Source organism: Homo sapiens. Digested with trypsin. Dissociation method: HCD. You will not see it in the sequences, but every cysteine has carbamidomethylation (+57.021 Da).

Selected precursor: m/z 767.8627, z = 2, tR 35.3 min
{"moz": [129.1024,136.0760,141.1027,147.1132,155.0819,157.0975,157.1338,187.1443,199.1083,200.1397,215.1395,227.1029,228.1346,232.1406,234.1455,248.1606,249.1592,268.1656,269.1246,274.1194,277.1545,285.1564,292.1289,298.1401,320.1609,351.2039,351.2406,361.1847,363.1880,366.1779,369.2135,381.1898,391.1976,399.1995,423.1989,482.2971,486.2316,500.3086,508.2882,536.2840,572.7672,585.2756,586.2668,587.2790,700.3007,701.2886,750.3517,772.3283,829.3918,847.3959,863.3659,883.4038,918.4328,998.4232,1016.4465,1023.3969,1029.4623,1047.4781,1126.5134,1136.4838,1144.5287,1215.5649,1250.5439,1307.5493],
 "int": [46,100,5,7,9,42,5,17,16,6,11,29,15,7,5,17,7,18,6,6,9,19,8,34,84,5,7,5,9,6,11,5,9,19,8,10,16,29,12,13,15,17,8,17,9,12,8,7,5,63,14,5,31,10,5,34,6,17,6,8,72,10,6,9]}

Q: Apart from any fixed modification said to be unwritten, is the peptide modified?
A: Modified: yes (carbamylation on the N-terminus).

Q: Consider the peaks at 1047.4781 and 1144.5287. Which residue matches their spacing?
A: It works out to 97.0506, which fits proline (P) (residue mass 97.0528).

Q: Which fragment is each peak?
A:
136.08 immonium Y
320.16 b2
1144.53 y10
847.40 y7
129.10 a1
157.10 b1
298.14 int(APE)
918.43 y8
227.10 int(PE)
399.20 y3
1047.48 y9
587.28 y5
199.11 int(PE-CO)
486.23 y4
572.77 y10²⁺
701.29 int(PYTSHD)
1215.56 y11
391.20 b3
586.27 int(PYTSH)
147.11 y1
1126.51 y10-H2O
1029.46 y9-H2O
381.19 y3-H2O
829.39 y7-H2O

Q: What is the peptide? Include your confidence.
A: [+43.0058]-IYAPEAPYTSHDK
Conf.: very high, 99%

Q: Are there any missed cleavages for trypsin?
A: None present.

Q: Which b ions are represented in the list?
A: b1, b2 and b3.

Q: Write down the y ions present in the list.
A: y1, y3, y4, y5, y7, y8, y9, y10 and y11.

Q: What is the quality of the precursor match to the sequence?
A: By calculation the m/z is 767.8623, which means an error of +0.6 ppm.